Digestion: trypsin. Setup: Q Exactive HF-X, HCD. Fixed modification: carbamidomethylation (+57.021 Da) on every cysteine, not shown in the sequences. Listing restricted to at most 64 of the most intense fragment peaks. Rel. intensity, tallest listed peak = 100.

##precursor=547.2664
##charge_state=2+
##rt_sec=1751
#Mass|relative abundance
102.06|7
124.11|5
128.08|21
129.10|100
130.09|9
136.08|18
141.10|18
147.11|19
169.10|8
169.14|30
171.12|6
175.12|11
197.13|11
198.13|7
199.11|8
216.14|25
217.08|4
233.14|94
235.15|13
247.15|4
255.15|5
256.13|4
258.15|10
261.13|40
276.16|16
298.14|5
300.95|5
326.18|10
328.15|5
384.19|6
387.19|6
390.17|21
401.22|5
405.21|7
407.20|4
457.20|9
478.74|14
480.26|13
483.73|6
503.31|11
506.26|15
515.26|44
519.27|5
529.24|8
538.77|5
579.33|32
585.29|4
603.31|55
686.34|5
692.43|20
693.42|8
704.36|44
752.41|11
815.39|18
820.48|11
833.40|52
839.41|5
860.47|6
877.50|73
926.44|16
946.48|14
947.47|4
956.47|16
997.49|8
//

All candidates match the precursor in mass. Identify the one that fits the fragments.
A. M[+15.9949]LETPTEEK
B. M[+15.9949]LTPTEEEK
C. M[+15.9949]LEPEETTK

Selected: A, M[+15.9949]LETPTEEK.

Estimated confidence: almost certain
Annotated peaks: y1 at 147.11, y2 at 276.16, y4 at 506.26, y5 at 603.31, y6 at 704.36, y7 at 833.40, y8 at 946.48, b2 at 261.13, b3 at 390.17, y1-H2O at 129.10, y1-NH3 at 130.09, y2-H2O at 258.15, y3-H2O at 387.19, y5-H2O at 585.29, y6-H2O at 686.34, y7-H2O at 815.39, b2-CH4SO at 197.13, b3-CH4SO at 326.18, a2 at 233.14, parent-CH4SO++ at 515.26, int. ETP at 328.15, int. PTEE at 457.20, immonium E at 102.06